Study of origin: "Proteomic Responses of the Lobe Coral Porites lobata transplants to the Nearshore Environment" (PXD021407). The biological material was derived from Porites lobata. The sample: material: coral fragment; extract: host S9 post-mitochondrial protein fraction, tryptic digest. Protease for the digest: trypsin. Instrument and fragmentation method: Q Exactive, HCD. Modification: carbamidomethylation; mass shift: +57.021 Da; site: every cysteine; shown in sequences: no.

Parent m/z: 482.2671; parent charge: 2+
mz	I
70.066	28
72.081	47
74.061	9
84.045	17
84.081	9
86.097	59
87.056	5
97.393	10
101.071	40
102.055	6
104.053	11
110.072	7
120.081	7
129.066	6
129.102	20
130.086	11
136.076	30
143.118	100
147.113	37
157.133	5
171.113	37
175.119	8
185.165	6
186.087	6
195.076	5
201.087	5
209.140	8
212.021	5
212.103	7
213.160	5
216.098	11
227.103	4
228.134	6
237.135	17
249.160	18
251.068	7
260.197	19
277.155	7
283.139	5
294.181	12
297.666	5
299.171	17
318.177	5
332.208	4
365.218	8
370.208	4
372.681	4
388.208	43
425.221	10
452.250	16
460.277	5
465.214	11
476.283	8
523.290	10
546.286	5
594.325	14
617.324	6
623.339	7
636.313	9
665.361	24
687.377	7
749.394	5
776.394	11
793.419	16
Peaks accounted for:
y1 +K: 147.113
y2 +F: 294.181
y3 +A: 365.218
y4 +S: 452.250
y5 +A: 523.290
y6 +A: 594.325
y6^2+: 297.666
y7 +A: 665.361
y8 +Q: 793.419
b2 +AV: 171.113
b3 +Q: 299.171
b4 +A: 370.208
y1-18: 129.102
y1-17: 130.086
y2-17: 277.155
y8-17: 776.394
y8-18^2+: 388.208
a2: 143.118
VQ internal: 228.134
imm V: 72.081
imm Q-17: 84.045
imm K-17: 84.081
imm Q: 101.071
imm F: 120.081
Peptide call: AVQAAASAFK (0.99)
Modifications: none; Elemental formula: C43H70N12O13; Calculated monoisotopic mass: 962.5185 Da; Matched intensity: 57%; Measured neutral mass: 962.520 Da